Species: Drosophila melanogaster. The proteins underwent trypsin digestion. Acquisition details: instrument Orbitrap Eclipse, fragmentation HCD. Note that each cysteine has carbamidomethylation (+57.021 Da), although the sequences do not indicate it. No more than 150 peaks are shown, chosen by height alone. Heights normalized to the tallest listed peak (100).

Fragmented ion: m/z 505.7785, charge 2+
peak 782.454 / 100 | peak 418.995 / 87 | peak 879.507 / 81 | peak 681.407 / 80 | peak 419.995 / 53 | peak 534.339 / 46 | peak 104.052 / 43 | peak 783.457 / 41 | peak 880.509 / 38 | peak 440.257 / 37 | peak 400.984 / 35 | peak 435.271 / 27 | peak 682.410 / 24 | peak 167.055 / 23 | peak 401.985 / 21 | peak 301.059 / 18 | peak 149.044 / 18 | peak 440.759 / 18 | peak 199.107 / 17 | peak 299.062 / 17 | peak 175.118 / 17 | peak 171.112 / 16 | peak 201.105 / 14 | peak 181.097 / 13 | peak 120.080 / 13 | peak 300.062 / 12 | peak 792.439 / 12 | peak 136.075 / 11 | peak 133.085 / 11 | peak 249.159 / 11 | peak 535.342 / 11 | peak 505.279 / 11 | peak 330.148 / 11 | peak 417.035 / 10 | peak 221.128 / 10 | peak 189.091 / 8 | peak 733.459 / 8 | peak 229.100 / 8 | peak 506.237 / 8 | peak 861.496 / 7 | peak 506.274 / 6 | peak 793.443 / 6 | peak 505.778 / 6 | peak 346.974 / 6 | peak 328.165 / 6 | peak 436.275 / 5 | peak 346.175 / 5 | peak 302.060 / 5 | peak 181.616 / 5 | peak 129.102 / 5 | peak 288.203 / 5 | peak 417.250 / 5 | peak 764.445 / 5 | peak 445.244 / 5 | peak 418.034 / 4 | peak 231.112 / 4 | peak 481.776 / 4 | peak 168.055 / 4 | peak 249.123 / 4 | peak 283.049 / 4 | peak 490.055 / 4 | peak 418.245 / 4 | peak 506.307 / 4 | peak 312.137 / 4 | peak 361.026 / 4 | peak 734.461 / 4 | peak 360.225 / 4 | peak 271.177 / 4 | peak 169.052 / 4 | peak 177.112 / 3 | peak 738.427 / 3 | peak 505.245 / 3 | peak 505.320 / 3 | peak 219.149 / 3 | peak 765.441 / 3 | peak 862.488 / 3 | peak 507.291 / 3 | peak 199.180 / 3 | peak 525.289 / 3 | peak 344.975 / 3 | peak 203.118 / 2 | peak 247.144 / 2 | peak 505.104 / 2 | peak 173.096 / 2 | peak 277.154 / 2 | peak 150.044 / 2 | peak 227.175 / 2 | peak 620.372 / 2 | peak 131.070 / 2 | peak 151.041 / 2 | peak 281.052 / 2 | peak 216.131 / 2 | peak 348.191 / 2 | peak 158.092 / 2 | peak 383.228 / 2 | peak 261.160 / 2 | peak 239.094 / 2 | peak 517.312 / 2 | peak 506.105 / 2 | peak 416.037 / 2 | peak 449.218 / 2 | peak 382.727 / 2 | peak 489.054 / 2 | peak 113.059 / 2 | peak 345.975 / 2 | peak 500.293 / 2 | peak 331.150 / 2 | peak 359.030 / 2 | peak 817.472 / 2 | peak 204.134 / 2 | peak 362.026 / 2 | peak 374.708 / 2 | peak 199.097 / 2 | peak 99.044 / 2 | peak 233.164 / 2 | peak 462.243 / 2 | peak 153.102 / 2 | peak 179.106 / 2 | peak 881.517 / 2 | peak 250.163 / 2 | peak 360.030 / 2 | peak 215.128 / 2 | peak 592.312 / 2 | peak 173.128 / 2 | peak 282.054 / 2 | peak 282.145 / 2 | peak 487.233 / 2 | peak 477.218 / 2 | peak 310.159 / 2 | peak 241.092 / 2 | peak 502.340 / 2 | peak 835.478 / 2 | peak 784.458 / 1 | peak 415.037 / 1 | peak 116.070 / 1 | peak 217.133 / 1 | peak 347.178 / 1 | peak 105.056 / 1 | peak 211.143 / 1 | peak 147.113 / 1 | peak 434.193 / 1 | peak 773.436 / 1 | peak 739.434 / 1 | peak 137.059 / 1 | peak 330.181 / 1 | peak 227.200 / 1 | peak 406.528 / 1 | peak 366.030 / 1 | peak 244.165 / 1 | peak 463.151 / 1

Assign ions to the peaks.
y1 +R: 175.118
y2 +L: 288.203
y3 +F: 435.271
y4 +V: 534.339
y5 +F: 681.407
y6 +T: 782.454
y7 +P: 879.507
y7^2: 440.257
b2 +MP: 229.100
b3 +T: 330.148
b4 +F: 477.218
y1-NH3: 158.092
y2-NH3: 271.177
y3-NH3: 418.245
y4-NH3: 517.312
y6-H2O: 764.445
y6-H2O^2: 382.727
y7-H2O: 861.496
y7-NH3: 862.488
b3-H2O: 312.137
a2: 201.105
a4: 449.218
prec^2: 505.778
internal PT-CO: 171.112
internal PT-H2O: 181.097
internal PT: 199.107
internal FV-CO: 219.149
internal TF-CO: 221.128
internal TF-H2O: 231.112
internal FL-CO: 233.164
internal FV: 247.144
internal TF: 249.123
internal FL: 261.160
internal PTF-H2O: 328.165
internal TFV-H2O: 330.181
internal PTF: 346.175
internal TFV: 348.191
internal VFL: 360.225
internal PTFV: 445.244
internal PTFVF: 592.312
imm(M): 104.052
imm(F): 120.080
imm(M) isotope: 105.056
b3 isotope: 331.150
internal PTF isotope: 347.178
y3 isotope: 436.275
y7^2 isotope: 440.759
y4 isotope: 535.342
y5 isotope: 682.410
y6 isotope: 783.457
y6 2nd isotope: 784.458
y7 isotope: 880.509
y7 2nd isotope: 881.517

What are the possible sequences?
MPTFVFLR
Reliability: confident, 99%
Alternatives: -

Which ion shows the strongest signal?
m/z 782.454 is labelled y6, which refers to the last 6 residues (TFVFLR), charge 1+.

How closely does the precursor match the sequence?
theoretical_mz=505.7782; error=+0.5 ppm.